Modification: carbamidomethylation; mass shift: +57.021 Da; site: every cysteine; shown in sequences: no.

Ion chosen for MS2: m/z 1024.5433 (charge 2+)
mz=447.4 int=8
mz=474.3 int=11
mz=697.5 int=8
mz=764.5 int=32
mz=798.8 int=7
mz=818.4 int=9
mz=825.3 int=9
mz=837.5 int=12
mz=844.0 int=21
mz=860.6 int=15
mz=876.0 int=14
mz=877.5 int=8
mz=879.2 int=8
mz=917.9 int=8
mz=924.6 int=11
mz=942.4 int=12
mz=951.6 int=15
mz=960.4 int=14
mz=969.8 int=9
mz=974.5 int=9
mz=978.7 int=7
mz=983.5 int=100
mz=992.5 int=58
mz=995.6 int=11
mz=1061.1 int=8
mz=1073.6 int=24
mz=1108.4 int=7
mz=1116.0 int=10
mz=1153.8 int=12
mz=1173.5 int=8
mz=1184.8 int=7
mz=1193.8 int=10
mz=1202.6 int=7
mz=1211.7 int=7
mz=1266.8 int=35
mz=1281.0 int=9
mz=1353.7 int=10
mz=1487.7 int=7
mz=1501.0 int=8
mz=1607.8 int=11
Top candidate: EPAHLM[+15.9949]SLFGGKPMIIYK 90%
Modifications: oxidation on M6
Formula: C95H150N22O24S2
Monoisotopic mass: 2047.0635 Da
Cleavages seen: 7 of 17
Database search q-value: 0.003
Protein match: Gelsolin (GSN, P06396)
Organism: Homo sapiens
Measured neutral mass: 2047.072 Da
Ion assignments: y6 764.5, y15++ 876.0, b8-H2O 877.5, y17++ 960.4, y10 1153.8, y11 1266.8, y12 1353.7, y13 1501.0, b15-H2O 1607.8

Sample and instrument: Species: Homo sapiens. The sample: material: blood plasma, immunodepleted of 14 abundant proteins. Digest: trypsin. The fragmentation method was CID, and the measurements were made on LTQ Orbitrap Elite. Fragment m/z values are accurate only to about 0.5.